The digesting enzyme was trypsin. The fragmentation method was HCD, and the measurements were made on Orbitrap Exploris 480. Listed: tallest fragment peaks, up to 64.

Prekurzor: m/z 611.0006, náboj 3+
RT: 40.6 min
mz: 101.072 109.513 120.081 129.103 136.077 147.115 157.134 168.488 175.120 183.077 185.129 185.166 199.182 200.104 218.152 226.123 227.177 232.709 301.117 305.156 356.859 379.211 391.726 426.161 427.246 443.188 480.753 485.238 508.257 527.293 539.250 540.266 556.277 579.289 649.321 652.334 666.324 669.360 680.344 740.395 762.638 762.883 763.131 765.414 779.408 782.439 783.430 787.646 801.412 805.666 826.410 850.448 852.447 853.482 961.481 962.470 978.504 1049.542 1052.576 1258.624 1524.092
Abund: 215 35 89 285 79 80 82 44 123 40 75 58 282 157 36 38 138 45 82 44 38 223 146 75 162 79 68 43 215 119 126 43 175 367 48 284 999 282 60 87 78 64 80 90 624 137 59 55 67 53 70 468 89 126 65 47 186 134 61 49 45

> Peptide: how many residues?
18 residues.

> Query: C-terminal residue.
Arginine (R)

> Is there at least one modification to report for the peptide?
No.

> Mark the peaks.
[(666.324, "y6"), (779.408, "y7"), (850.448, "y8"), (579.289, "y5"), (652.334, "b7-NH3"), (199.182, "a2"), (669.360, "b7"), (379.211, "y3"), (101.072, "immonium Q"), (508.257, "y4"), (978.504, "y9"), (200.104, "internal-AQ"), (227.177, "b2"), (782.439, "b8"), (1049.542, "y10"), (853.482, "b9"), (175.120, "y1"), (527.293, "b5"), (765.414, "b8-NH3"), (120.081, "immonium F"), (301.117, "internal-DNA"), (157.134, "internal-AL-CO"), (185.129, "internal-AL"), (480.753, "y9-H2O++"), (961.481, "y9-NH3"), (1052.576, "b11")]

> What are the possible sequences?
  IIDNAAALAQALSAEGFR | very strong, 99%

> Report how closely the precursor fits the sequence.
Computed m/z 610.9951, giving +9.0 ppm error.

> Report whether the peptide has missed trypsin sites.
It has none.

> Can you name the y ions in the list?
y1, y3, y4, y5, y6, y7, y8, y9 and y10.

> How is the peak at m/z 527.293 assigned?
Peak at m/z 527.293, assigned b5: the first 5 residues (IIDNA), charge 1+.